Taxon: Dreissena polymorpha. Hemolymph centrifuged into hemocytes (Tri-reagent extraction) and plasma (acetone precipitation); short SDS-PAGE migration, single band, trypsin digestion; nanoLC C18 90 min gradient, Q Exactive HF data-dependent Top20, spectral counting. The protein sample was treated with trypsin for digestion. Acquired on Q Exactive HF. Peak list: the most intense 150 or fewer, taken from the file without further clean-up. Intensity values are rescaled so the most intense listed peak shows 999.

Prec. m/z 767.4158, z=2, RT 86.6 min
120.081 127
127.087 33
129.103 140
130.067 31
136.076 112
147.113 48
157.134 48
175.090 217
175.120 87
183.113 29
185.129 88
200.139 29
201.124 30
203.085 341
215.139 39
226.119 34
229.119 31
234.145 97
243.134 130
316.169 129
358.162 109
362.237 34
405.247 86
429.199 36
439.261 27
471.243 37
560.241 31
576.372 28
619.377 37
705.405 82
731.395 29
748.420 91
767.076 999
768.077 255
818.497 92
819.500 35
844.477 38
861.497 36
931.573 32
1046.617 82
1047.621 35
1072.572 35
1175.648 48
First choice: MALEDLLETLK[Carbamyl]SK
Posterior probability: 50%
Matched peaks: 129.103: y1-18 | 147.113: y1 | 157.134: AL-28 internal | 175.090: a2 | 185.129: AL internal | 201.124: DL-28 internal | 203.085: b2 | 215.139: TL internal | 229.119: DL internal | 234.145: y2 | 243.134: LE internal | 316.169: b3 | 358.162: LED internal | 405.247: y3 | 429.199: ALED internal | 471.243: LEDL internal | 560.241: b5 | 619.377: y5 | 731.395: y6-17 | 748.420: y6 | 844.477: y7-17 | 861.497: y7